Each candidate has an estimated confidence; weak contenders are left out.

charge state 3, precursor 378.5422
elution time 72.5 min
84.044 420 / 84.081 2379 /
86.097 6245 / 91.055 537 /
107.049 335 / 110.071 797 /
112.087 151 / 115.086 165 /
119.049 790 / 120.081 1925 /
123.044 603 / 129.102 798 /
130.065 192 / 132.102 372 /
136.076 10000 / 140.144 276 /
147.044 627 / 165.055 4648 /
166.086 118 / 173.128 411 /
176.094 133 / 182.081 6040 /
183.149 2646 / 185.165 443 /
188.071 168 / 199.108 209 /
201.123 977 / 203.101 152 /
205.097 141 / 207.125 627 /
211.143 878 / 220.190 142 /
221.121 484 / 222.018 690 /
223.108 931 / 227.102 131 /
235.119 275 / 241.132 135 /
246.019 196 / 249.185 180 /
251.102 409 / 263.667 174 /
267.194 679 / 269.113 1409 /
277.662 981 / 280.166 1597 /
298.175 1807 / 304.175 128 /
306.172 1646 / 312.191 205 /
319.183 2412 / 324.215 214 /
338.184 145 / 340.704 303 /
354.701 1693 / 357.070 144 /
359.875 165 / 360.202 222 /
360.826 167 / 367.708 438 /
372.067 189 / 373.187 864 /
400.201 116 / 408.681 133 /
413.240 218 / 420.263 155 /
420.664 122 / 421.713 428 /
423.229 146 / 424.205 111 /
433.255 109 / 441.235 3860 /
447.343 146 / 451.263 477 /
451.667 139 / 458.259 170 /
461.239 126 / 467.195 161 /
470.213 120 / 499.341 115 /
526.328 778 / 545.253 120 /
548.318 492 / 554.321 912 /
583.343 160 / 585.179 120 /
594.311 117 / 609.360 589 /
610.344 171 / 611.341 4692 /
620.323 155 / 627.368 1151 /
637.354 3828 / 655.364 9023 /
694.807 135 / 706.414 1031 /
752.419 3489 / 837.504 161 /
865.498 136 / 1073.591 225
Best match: RFHLTPLSY
Conf.: almost certain
Calculated monoisotopic mass: 1132.6029 Da; Share of listed intensity explained: 66%; Bonds covered: 7 of 8; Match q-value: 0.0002; From protein: Splicing factor 3B subunit 3 (SF3B3, Q15393); Residues: 728-736; Precursor neutral mass: 1132.605 Da
Fragment matches: 136.076 is Imm-Y, 655.364 is b5+, 86.097 is Imm-L/I, 182.081 is y1+, 441.235 is b3+, 637.354 is b5-H2O+, 752.419 is b6+, 183.149 is PL-CO internal, 319.183 is b5-H2O++, 120.081 is Imm-F, 298.175 is PLS internal, 280.166 is PLS-H2O internal, 269.113 is y2+, 627.368 is a5+, 277.662 is b4++, 201.123 is LS internal, 554.321 is b4+, 211.143 is PL internal, 110.071 is Imm-H, 526.328 is a4+, 221.121 is b3++, 367.708 is b6-H2O++, 173.128 is LS-CO internal, 251.102 is y2-H2O+, 413.240 is a3+, 199.108 is TP internal, 312.191 is LTP internal, 837.504 is a7+, 112.087 is Imm-R-NH3, 423.229 is b3-H2O+, 865.498 is b7+, 304.175 is b2+, 461.239 is y4-H2O+, 424.205 is b3-NH3+, 433.255 is b7++

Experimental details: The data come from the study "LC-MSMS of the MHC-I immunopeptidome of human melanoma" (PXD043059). Sample source (organism): Homo sapiens. Was there a digestion step? No, the peptides were measured without protease treatment. Measurements were performed with orbitrap as the instrument.